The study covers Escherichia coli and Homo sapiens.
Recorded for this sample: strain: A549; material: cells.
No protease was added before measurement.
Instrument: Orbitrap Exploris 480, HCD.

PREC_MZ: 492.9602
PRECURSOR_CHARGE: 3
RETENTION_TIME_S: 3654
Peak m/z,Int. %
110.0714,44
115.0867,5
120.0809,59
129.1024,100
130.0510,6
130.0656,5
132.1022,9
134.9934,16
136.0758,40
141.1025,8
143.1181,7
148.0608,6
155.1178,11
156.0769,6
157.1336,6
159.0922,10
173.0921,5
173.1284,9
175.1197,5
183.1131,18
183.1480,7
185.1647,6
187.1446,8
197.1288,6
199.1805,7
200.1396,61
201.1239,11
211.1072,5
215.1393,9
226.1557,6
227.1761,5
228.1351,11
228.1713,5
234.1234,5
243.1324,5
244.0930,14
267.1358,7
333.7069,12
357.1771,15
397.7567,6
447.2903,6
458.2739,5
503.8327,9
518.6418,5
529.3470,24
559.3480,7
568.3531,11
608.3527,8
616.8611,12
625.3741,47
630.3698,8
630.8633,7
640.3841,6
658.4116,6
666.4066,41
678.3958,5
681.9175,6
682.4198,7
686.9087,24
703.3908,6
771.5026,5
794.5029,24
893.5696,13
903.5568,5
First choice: NLNELVKHGLRAL, confident
Modifications: none
Calculated monoisotopic mass: 1475.8572 Da
Error: +1.0 ppm
Matched intensity: 42%
Backbone bonds with an ion: 9 of 12
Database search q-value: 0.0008
Assigned peaks: 132.1022 is y1, 529.3470 is y5, 666.4066 is y6, 333.7069 is y6++, 794.5029 is y7, 397.7567 is y7++, 893.5696 is y8, 447.2903 is y8++, 503.8327 is y9++, 568.3531 is y10++, 625.3741 is y11++, 681.9175 is y12++, 228.1351 is b2, 559.3480 is y10-H2O++, 616.8611 is y11-NH3++, 211.1072 is b2-NH3, 200.1396 is a2, 357.1771 is internal-LNE, 110.0714 is immonium H, 682.4198 is y12++ iso1